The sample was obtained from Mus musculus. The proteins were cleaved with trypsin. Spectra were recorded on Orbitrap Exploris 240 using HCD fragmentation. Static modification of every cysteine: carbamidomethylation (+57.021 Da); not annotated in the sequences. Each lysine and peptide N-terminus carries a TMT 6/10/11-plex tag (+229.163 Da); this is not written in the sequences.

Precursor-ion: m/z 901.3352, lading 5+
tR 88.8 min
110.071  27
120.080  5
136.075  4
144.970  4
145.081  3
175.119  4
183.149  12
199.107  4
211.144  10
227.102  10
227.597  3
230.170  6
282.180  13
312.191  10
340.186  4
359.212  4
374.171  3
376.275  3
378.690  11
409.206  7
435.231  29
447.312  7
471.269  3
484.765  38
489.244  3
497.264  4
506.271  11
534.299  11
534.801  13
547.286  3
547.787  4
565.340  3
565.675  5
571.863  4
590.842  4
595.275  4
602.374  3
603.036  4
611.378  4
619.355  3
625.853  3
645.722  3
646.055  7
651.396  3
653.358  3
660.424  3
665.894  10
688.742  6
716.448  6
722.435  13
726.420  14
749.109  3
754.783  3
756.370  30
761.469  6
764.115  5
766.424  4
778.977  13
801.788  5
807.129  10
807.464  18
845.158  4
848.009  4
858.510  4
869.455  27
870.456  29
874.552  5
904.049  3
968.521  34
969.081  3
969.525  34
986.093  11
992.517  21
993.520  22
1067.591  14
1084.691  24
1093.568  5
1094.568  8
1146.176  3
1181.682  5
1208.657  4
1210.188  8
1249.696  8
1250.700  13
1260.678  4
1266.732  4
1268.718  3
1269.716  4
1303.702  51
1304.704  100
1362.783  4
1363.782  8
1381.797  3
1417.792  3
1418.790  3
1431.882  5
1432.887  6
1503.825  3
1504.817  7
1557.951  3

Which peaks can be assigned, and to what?
ion	m/z
y1 +K	376.275
y2 +A	447.312
y4 +NV	660.424
y5 +T	761.469
y6 +I	874.552
y8 +PI	1084.691
y9^2 +H	611.378
y11 +PI	1431.882
y11^2	716.448
y16^2	986.093
b6^2	571.863
b8^2 +MG	665.894
b9^2 +L	722.435
b10^2 +L	778.977
b11^3 +H	565.340
b12^2 +L	904.049
b12^3	603.036
b13^3 +Q	645.722
b15^3 +QN	726.420
b16^3 +I	764.115
b17^2 +E	1210.188
b17^3	807.129
b18^2 +I	1266.732
y9-H2O^2	602.374
EIP internal	340.186
LEM internal	374.171
immonium H	110.071
tag ion	230.170
b11^3 M+1	565.675
b17^3 M+1	807.464
y11 M+1	1432.887

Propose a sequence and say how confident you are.
- KIAELEMGLLHLQQNIEIPEISLPIHPIITNVAK: 0.99

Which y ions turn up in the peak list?
y1, y2, y4, y5, y6, y8, y9, y11 and y16.

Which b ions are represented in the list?
b6, b8, b9, b10, b11, b12, b13, b15, b16, b17 and b18.

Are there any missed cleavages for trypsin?
1 missed, following K1.

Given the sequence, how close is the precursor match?
Theoretical m/z 901.3336; mass error +1.7 ppm.